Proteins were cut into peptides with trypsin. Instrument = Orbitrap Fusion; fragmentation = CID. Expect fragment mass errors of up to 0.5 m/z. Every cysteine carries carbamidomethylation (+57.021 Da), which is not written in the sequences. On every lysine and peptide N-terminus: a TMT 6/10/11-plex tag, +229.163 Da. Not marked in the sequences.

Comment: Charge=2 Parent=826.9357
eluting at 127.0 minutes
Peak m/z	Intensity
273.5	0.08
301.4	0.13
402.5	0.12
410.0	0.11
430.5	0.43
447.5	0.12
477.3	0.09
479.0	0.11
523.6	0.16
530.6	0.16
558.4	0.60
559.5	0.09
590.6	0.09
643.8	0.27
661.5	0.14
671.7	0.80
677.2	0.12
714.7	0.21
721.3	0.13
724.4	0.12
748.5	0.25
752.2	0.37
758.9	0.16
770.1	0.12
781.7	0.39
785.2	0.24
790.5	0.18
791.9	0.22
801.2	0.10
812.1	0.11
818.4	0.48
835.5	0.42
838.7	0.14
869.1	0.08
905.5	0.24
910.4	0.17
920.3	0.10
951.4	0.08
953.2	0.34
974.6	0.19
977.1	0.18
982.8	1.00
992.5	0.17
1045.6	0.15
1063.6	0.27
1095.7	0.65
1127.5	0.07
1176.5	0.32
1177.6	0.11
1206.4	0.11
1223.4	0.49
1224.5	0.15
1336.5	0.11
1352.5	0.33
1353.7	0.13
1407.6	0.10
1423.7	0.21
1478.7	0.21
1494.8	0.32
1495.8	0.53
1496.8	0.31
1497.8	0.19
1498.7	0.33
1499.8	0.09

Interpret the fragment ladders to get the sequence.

The precursor at m/z 826.9357 with charge 2+ has a neutral mass of 1651.857 Da.

y-ion ladder, read starting at the C-terminus, from H2O plus a proton (19.018):
y? 477.3: +458.3 = a gap that fits K(+229.16) + T (order open)
y? 661.5: +184.2 = a gap that fits A + L/I, or P + S (order open)
y? 748.5: +87.0 = S
y? 835.5: +87.0 = S
y? 982.8: +147.3 = F
y? 1095.7: +112.9 = L/I
y? 1223.4: +127.7 = Q
y? 1352.5: +129.1 = E
Beyond the last y ion, up to the whole peptide (MH+): 300.4 = A with the terminal +229.16

b series | from N-terminus | start H+ (1.007):
b1 301.4: +300.4 = A with the terminal +229.16
b2 430.5: +129.1 = E
b3 558.4: +127.9 = Q
b4 671.7: +113.3 = L/I
b6 905.5: +233.8 = a gap that fits A + Y, or F + S, or H + P, or M(+15.99) + S (order open)
b7 992.5: +87.0 = S
b8 1063.6: +71.1 = A
b9 1176.5: +112.9 = L/I
b10 1336.5: +160.0 = C(+57.02)
b11 1407.6: +71.1 = A
b12 1478.7: +71.1 = A
Beyond the last b ion, up to the whole peptide (MH+, less water): 156.2 = R

The spectrum is assigned to AEQLFSSALCAAR, calculated mass 1651.855 Da. Caveat: nothing in these steps tells L from I.

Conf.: 99%
Assignments:
| m/z | ion |
|---|---|
| 273.5 | a1+ |
| 301.4 | b1+ |
| 402.5 | a2+ |
| 430.5 | b2+ |
| 477.3 | y4+ |
| 558.4 | b3+ |
| 559.5 | b3+ isotope |
| 661.5 | y6+ |
| 671.7 | b4+ |
| 748.5 | y7+ |
| 790.5 | a5+ |
| 835.5 | y8+ |
| 905.5 | b6+ |
| 974.6 | b7-H2O+ |
| 982.8 | y9+ |
| 992.5 | b7+ |
| 1045.6 | b8-H2O+ |
| 1063.6 | b8+ |
| 1095.7 | y10+ |
| 1176.5 | b9+ |
| 1177.6 | b9+ isotope |
| 1223.4 | y11+ |
| 1224.5 | y11+ isotope |
| 1336.5 | b10+ |
| 1352.5 | y12+ |
| 1353.7 | y12+ isotope |
| 1407.6 | b11+ |
| 1478.7 | b12+ |